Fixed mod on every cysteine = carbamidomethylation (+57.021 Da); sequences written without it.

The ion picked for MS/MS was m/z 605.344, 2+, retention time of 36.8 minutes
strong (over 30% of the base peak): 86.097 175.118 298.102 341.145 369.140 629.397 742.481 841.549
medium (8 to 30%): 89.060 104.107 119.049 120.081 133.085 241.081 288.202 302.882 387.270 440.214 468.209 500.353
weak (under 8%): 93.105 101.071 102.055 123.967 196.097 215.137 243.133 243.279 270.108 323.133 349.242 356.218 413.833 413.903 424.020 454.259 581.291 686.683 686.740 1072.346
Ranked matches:
1) [-17.0265]-QEGAVLELVIR: 0.99
Formula: C54H92N14O17
Calculated monoisotopic mass: 1208.6765 Da
Marked peaks: Imm-L/I = 86.10 | Imm-Q = 101.07 | Imm-E = 102.06 | y1 = 175.12 | internal-LE-28 = 215.14 | b2 = 241.08 | internal-LE = 243.13 | a3 = 270.11 | y2 = 288.20 | b3 = 298.10 | a4 = 341.15 | internal-LEL = 356.22 | b4 = 369.14 | y3 = 387.27 | a5 = 440.21 | b5 = 468.21 | y4 = 500.35 | b6 = 581.29 | y5 = 629.40 | y6 = 742.48 | y7 = 841.55

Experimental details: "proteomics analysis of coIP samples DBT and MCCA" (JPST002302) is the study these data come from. Organism(s): Mus musculus. Proteins were subjected to digestion with trypsin. Instrument: Q Exactive, HCD.